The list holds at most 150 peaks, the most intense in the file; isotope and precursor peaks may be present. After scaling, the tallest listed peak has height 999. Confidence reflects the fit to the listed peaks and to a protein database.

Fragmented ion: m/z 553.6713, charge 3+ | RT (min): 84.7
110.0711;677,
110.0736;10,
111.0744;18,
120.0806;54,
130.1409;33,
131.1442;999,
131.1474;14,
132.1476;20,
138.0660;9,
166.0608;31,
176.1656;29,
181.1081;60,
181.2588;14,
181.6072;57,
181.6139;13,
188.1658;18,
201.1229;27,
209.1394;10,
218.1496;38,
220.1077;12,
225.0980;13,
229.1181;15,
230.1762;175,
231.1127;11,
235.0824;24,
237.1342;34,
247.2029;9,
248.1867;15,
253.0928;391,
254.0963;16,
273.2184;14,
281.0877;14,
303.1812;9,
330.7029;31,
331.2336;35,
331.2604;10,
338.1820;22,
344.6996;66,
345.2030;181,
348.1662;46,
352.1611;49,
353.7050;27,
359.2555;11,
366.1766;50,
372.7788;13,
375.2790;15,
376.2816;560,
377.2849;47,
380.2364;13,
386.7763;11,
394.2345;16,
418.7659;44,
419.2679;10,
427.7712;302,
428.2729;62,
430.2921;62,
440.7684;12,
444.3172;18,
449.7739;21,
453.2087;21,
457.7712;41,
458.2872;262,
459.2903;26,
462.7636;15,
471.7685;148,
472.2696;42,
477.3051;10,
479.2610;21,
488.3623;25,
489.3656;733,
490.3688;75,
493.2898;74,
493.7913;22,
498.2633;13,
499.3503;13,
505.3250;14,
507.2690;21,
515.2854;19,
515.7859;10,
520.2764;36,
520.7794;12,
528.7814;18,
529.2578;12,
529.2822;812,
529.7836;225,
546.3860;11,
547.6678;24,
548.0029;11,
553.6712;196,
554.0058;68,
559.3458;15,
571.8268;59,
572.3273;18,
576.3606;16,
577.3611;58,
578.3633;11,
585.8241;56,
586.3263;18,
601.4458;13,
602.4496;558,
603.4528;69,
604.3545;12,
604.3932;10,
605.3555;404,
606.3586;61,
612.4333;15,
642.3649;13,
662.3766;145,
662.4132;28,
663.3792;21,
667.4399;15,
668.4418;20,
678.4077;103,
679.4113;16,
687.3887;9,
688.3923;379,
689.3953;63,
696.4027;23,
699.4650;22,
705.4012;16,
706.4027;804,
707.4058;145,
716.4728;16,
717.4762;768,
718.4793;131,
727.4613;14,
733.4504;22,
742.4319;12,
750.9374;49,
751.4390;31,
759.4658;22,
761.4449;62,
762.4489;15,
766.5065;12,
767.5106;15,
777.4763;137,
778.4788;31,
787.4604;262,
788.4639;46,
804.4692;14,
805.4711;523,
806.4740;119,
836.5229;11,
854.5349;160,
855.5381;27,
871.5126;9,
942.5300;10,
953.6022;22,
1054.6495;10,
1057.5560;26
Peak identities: y1 +K[TMT6plex] at 376.28, y2 +L at 489.37, y3 +I at 602.45, y4 +D at 717.48, y5 +H at 854.53, y5++ at 427.77, y6 +V at 953.60, y6++ at 477.31, y7 +T at 1054.65, b1 +[TMT6plex]-D at 345.20, b2 +I at 458.29, b3 +F at 605.36, b4 +T at 706.40, b5 +V at 805.47, b6 +H at 942.53, b6++ at 471.77, b7 +D at 1057.56, b7++ at 529.28, b8++ +I at 585.82, b9++ +L at 642.36, y1-NH3 at 359.26, y4-H2O at 699.47, y5-H2O at 836.52, y5-H2O++ at 418.77, b4-H2O at 688.39, b5-H2O at 787.46, b6-H2O++ at 462.76, b7-H2O++ at 520.28, a2 at 430.29, a3 at 577.36, a4 at 678.41, a5 at 777.48, p-H2O+++ at 547.67, p+++ at 553.67, int TV at 201.12, int VH-CO at 209.14, int HD-CO at 225.10, int DI at 229.12, int VH at 237.13, int HD at 253.09, int TVH at 338.18, int VHD at 352.16, int HDI at 366.18, int TVHD at 453.21, int HDIL at 479.26, immonium H at 110.07, immonium F at 120.08, reporter ion at 130.14, reporter ion at 131.14, reporter ion at 131.15, immonium H isotope at 111.07, reporter ion isotope at 132.15, int HD isotope at 254.10, y1 isotope at 377.28, y5-H2O++ isotope at 419.27, y5++ isotope at 428.27, b2 isotope at 459.29, b6++ isotope at 472.27, y2 isotope at 490.37, b7-H2O++ isotope at 520.78, b7++ isotope at 529.78, p-H2O+++ isotope at 548.00, p+++ isotope at 554.01, a3 isotope at 578.36, b8++ isotope at 586.33, y3 isotope at 603.45, b3 isotope at 606.36, a4 isotope at 679.41, b4-H2O isotope at 689.40, b4 isotope at 707.41, y4 isotope at 718.48, a5 isotope at 778.48, b5-H2O isotope at 788.46, b5 isotope at 806.47, y5 isotope at 855.54
Matches:
  [TMT6plex]-DIFTVHDILK[TMT6plex] (0.99)
Modifications: a TMT 6/10/11-plex tag on the N-terminus and a TMT 6/10/11-plex tag on K10; Formula: C72[13C]8H129N15[15N]2O20; Intensity explained: 86%; Backbone bonds with an ion: 9 of 9; From protein: Tryptophan synthase beta chain (trpB, Q8X7B6); Protein's organism: Escherichia coli; Measured neutral mass: 1657.992 Da; Residues whose order the peaks leave open: none

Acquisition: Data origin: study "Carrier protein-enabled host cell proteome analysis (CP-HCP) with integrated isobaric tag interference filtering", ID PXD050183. The biological material was derived from Escherichia coli. Recorded for this sample: strain: DH5-alpha; material: cell lysate digest; medium: LB broth. The protein sample was treated with trypsin for digestion. Mass spectrometer: Orbitrap Fusion. Fragmentation method: HCD.